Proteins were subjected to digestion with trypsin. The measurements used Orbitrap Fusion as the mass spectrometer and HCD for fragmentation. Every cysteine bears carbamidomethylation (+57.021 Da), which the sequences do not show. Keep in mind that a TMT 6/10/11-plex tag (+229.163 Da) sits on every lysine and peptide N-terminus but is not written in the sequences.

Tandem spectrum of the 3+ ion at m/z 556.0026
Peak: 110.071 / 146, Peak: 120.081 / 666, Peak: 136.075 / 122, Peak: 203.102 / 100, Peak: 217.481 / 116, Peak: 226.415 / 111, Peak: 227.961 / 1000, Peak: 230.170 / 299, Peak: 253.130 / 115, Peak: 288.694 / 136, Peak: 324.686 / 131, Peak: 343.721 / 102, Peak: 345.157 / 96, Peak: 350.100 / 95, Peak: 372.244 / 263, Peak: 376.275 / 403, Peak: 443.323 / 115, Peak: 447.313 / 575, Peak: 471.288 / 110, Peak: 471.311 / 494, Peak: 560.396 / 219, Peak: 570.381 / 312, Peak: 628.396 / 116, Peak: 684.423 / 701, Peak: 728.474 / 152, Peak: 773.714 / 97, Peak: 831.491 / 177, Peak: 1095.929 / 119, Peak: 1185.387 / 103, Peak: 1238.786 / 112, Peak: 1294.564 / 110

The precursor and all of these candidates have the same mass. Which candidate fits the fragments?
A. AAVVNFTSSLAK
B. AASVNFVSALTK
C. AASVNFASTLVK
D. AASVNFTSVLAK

Best fit: A
Matches among the b and y ions: 8 for A, 2 for B, 2 for C and 4 for D.

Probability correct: 99%
Ion assignments: 120.08 Imm-F, 230.17 tag ion, 372.24 b_2, 376.28 y_1, 447.31 y_2, 471.31 b_3, 560.40 y_3, 570.38 b_4, 684.42 b_5, 831.49 b_6